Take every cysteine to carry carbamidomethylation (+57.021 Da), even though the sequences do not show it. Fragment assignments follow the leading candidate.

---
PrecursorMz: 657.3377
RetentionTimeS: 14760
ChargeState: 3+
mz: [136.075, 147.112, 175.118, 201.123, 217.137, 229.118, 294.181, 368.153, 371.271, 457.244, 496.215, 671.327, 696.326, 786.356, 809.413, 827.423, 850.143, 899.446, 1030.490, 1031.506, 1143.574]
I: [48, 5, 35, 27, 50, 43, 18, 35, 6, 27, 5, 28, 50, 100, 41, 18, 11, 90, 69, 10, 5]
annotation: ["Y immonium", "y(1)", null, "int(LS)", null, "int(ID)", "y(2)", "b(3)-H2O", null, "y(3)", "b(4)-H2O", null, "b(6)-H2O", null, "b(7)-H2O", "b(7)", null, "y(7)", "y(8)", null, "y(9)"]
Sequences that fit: {"EQQQLSLLMIDVDYFK": "confident, 99%"}
PTMs: none; Chemical formula: C89H140N20O28S; Precursor error: +2.3 ppm; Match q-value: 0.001; Protein's organism: Pseudomonas putida; Neutral mass: 1968.991 Da; Residues whose order the peaks leave open: E1-L7, I10-D13

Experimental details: Taxonomy: Pseudomonas putida KT2440. The sample: strain: PaW85 (KT2440 isogenic); material: whole cells; genotype: truA deletion; medium: M9 glucose + casamino acids; time: mid-log phase. Enzymatic digestion was performed using trypsin. The measurements were made on LTQ Orbitrap XL.